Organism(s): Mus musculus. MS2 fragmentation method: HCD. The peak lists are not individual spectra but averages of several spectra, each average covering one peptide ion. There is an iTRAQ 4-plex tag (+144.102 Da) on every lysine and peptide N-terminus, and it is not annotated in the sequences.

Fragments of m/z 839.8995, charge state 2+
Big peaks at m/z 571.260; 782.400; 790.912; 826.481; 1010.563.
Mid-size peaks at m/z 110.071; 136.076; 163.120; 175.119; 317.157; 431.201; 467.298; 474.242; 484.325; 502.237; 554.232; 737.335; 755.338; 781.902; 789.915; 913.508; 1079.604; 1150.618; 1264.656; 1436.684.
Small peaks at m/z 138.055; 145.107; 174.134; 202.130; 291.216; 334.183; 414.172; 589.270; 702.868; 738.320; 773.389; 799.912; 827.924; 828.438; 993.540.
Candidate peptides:
* GDNAS(ph)PSPSGTPLVR | very strong, 99%
Elemental formula: C64[13C]3H112N20[15N]O27P
Monoisotopic mass: 1677.7845 Da
Share of listed intensity explained: 71%
Source protein: Superkiller complex protein 2 (Skic2, Q6NZR5)
Taxon: Mus musculus
Peak annotations:
145.107: intact tag
174.134: a1+
175.119: y1+
202.130: b1+
317.157: b2+
414.172: b3-NH3+
431.201: b3+
467.298: y4-NH3+
474.242: a4+
484.325: y4+
502.237: b4+
571.260: b5-H3PO4+
755.338: b7-H3PO4+
790.912: prec-H3PO4++
826.481: y8+
913.508: y9+
993.540: y10-NH3+
1010.563: y10+
1150.618: y12-H3PO4+
1264.656: y13-H3PO4+